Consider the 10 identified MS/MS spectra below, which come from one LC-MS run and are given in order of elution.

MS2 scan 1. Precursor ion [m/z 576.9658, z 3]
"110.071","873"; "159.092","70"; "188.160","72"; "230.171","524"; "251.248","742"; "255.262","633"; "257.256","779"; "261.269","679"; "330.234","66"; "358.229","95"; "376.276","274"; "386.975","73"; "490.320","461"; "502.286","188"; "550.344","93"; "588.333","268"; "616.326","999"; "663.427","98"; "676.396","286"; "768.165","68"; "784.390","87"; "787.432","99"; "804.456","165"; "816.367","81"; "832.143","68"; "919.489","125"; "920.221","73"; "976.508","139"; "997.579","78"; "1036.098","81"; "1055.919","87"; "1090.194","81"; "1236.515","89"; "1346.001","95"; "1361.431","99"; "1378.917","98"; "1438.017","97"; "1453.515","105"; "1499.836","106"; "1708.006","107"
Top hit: [TMT6plex]-QSGNHGDQWNK[TMT6plex]
How sure: 99%
Monoisotopic mass: 1727.8745 Da; Organism: Mytilus galloprovincialis
Fragment assignments:
imm H 110.071
imm W 159.092
whole tag 230.171
a1 330.234
b1 358.229
y1 376.276
y2 490.320
b3 502.286
a4 588.333
b4 616.326
y3 676.396
y4-NH3 787.432
y4 804.456
y5 919.489
y6 976.508

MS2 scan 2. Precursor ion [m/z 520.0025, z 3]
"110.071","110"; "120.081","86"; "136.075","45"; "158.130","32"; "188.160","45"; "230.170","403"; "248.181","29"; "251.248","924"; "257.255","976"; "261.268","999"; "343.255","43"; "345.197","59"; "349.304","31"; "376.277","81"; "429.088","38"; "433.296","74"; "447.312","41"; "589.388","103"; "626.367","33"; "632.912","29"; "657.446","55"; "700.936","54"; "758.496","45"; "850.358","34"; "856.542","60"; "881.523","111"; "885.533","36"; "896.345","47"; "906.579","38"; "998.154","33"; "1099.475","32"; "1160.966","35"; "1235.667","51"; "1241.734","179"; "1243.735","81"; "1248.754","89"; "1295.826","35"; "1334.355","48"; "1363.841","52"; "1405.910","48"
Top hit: [TMT6plex]-DK[TMT6plex]GPIGVGK[TMT6plex]
How sure: 90%
Monoisotopic mass: 1556.9859 Da; Organism: Mytilus galloprovincialis
Fragment assignments:
whole tag 230.170
b1 345.197
y1 376.277
y2 433.296
y4 589.388
b4 856.542

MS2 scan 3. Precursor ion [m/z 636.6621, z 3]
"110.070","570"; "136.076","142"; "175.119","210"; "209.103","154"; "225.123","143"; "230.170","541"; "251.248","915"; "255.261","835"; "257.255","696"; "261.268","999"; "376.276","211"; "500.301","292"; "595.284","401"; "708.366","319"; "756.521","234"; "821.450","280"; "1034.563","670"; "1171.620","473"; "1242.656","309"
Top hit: [Acetyl]-SLNTAHAHGGVLIYAGER
How sure: 90%
Monoisotopic mass: 1906.9650 Da; Organism: Mytilus galloprovincialis
Fragment assignments:
imm H 110.070
imm Y 136.076
y1 175.119
AH internal 209.103
b2-H2O 225.123
y5 595.284
y6 708.366
y7 821.450
y10 1034.563
y11 1171.620
y12 1242.656

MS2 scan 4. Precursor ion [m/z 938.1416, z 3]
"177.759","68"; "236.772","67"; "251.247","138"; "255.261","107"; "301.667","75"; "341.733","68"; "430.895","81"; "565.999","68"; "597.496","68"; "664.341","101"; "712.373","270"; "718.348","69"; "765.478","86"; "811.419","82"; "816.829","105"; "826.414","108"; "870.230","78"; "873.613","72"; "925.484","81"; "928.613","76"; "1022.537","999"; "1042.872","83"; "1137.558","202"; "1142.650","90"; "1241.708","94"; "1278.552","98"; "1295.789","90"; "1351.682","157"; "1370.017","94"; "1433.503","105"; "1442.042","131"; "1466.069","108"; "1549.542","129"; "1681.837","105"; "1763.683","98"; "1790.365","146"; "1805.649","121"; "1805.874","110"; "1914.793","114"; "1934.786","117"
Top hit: [TMT6plex]-SRLPVC[Carbamidomethyl]EVC[Carbamidomethyl]MTIDPVNPQQPSR
How sure: 90%
Monoisotopic mass: 2811.4033 Da
Fragment assignments:
PVNPQQ internal 664.341
y6 712.373
b5-NH3 765.478
y7 826.414
y8 925.484
y9 1022.537
y10 1137.558
y12 1351.682

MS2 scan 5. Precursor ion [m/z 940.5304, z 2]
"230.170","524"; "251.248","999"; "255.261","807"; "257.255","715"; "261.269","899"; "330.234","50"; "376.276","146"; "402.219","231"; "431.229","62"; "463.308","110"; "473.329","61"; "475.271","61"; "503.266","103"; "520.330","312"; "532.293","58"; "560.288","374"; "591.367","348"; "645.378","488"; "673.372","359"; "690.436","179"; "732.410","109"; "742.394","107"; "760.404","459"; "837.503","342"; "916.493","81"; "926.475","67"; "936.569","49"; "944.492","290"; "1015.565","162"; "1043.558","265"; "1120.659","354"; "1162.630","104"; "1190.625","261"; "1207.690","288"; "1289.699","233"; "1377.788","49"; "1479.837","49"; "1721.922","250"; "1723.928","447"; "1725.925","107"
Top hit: [TMT6plex]-GDTGISPSVFVAGSK[TMT6plex]
How sure: 99%
Monoisotopic mass: 1879.0457 Da; Organism: Mytilus galloprovincialis
Fragment assignments:
whole tag 230.170
y1 376.276
b2 402.219
PSVF internal 431.229
y2 463.308
a3 475.271
b3 503.266
y3 520.330
a4 532.293
b4 560.288
y4 591.367
a5 645.378
b5 673.372
y5 690.436
a6 732.410
b6-H2O 742.394
b6 760.404
y6 837.503
a8 916.493
b8-H2O 926.475
y7 936.569
b8 944.492
a9 1015.565
b9 1043.558
y9 1120.659
a10 1162.630
b10 1190.625
y10 1207.690
b11 1289.699
y12 1377.788

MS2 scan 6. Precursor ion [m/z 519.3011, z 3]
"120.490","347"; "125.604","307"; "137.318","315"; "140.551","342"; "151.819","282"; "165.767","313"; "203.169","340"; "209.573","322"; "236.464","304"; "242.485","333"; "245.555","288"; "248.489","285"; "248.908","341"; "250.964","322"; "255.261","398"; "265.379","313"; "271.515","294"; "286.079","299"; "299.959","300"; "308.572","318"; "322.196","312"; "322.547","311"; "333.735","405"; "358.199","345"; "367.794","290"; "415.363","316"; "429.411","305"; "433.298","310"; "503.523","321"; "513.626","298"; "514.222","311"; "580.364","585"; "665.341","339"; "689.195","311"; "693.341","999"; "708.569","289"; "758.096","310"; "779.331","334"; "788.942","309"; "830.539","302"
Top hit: [TMT6plex]-YDGQIAVFGK[TMT6plex]
How sure: 90%
Monoisotopic mass: 1554.8812 Da; Organism: Mytilus galloprovincialis
Fragment assignments:
y2 433.298
prec-NH3+++ 513.626
y3 580.364
a4 665.341
b4 693.341

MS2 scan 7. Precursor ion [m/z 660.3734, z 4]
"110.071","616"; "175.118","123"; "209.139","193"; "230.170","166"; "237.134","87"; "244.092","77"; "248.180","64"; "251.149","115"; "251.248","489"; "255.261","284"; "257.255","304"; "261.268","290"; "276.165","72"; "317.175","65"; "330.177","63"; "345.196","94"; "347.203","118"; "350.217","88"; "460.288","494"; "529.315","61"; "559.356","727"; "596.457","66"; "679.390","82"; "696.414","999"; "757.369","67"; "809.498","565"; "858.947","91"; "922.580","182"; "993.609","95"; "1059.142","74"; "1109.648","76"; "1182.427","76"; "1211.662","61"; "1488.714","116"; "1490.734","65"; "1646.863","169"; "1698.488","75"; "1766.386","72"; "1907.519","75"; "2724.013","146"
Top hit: [TMT6plex]-DALK[TMT6plex]GWGTNEDAIIHVIATR
How sure: 99%
Monoisotopic mass: 2637.4644 Da; Organism: Mytilus galloprovincialis
Fragment assignments:
imm H 110.071
y1 175.118
HV-CO internal 209.139
whole tag 230.170
HV internal 237.134
NE internal 244.092
IH internal 251.149
y2 276.165
y3-NH3 330.177
b1 345.196
y3 347.203
IHV internal 350.217
y4 460.288
b3 529.315
y5 559.356
y6-NH3 679.390
y6 696.414
y7 809.498
b12++ 858.947
y8 922.580
y9 993.609

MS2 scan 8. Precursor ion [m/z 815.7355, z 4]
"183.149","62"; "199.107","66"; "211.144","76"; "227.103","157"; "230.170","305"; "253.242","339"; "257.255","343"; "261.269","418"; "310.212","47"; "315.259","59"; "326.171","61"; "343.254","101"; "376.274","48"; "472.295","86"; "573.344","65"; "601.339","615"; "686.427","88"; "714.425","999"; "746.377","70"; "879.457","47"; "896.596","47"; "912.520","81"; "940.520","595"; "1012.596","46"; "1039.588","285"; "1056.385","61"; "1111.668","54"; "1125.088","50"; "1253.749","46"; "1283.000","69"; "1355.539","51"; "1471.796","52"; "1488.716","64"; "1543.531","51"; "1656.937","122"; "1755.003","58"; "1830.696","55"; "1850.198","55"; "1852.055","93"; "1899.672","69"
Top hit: [TMT6plex]-IEEIPEVPLVVSDK[TMT6plex]VEEYK[TMT6plex]K[TMT6plex]
How sure: 90%
Monoisotopic mass: 3258.9138 Da; Organism: Mytilus galloprovincialis
Fragment assignments:
IP-CO internal 183.149
PE-CO internal 199.107
IP internal 211.144
PE internal 227.103
whole tag 230.170
VPL internal 310.212
a1 315.259
PEV internal 326.171
b1 343.254
y1 376.274
b2 472.295
a3 573.344
b3 601.339
a4 686.427
b4 714.425
y3 896.596
a6 912.520
b6 940.520
b7 1039.588
y6 1253.749

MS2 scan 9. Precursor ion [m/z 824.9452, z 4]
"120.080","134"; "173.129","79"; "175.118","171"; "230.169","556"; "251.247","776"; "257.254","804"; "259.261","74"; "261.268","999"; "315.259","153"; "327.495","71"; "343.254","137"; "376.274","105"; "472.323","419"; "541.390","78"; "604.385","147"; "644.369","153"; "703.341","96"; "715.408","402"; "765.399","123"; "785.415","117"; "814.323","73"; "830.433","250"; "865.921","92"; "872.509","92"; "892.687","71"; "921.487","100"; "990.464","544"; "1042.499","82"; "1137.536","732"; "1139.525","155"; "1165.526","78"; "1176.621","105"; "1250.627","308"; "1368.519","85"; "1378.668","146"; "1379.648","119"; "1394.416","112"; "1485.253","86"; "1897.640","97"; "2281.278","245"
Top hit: [TMT6plex]-GASEEK[TMT6plex]DK[TMT6plex]LC[Carbamidomethyl]LQLFC[Carbamidomethyl]DAGDILAR
How sure: 90%
Monoisotopic mass: 3295.7513 Da; Organism: Mytilus galloprovincialis
Fragment assignments:
imm F 120.080
y1 175.118
whole tag 230.169
y4 472.323
y6 644.369
b5 703.341
y7 715.408
y8 830.433
y9 990.464
y10 1137.536
y12 1378.668

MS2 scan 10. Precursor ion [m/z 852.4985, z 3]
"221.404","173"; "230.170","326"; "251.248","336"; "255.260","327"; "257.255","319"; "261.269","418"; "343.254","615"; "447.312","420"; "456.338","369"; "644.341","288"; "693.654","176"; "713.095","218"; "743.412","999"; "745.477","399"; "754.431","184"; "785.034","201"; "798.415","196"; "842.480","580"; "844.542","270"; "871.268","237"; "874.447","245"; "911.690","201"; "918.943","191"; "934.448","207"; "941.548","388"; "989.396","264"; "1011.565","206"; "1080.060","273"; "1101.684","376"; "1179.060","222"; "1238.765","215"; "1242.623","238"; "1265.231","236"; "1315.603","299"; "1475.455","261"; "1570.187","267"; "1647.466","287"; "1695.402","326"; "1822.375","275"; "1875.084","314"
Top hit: [TMT6plex]-EGEVVVVSGAAGAVGSLVGQIAK[TMT6plex]
How sure: 90%
Monoisotopic mass: 2554.4736 Da; Organism: Mytilus galloprovincialis
Fragment assignments:
whole tag 230.170
y2 447.312
b4 644.341
b5 743.412
y5 745.477
b6 842.480
y6 844.542
b7 941.548
y9 1101.684

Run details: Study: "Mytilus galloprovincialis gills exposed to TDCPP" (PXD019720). The analysed material came from Mytilus galloprovincialis. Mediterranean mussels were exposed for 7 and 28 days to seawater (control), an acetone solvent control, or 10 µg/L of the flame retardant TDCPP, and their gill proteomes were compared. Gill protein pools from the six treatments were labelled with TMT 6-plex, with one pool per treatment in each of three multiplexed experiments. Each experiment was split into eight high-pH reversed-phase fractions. Enzyme used for proteolysis: trypsin. These spectra were measured on LTQ Orbitrap Elite.